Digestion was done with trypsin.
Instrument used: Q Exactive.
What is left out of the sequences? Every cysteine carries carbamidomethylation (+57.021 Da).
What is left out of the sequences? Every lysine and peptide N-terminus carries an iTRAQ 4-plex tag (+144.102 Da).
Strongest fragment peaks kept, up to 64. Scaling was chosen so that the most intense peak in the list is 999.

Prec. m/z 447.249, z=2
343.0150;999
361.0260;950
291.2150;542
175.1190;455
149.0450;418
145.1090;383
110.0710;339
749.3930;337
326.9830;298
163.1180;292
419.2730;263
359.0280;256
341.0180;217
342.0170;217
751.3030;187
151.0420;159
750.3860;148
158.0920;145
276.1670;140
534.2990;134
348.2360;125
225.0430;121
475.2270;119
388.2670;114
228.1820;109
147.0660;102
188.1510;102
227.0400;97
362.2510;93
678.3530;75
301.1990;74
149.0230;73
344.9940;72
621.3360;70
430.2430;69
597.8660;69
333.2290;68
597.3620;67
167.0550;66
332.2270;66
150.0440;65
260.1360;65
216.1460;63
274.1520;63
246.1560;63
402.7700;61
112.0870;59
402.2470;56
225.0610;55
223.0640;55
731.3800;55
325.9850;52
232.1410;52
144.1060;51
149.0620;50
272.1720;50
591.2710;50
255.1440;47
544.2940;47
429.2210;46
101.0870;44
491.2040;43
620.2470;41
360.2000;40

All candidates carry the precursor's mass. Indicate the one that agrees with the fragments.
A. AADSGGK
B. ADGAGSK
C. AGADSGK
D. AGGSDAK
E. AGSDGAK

AGSDGAK, candidate E. Matched b and y ion counts: 4 for A, 3 for B, 5 for C, 5 for D and 9 for E.

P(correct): 99%
Annotated peaks:
* 291.2150 = y1+ +K
* 362.2510 = y2+ +A
* 419.2730 = y3+ +G
* 534.2990 = y4+ +D
* 621.3360 = y5+ +S
* 678.3530 = y6+ +G
* 216.1460 = b1+ +A
* 360.2000 = b3+ +GS
* 475.2270 = b4+ +D
* 402.2470 = y3-NH3+
* 188.1510 = a1+
* 145.1090 = intact tag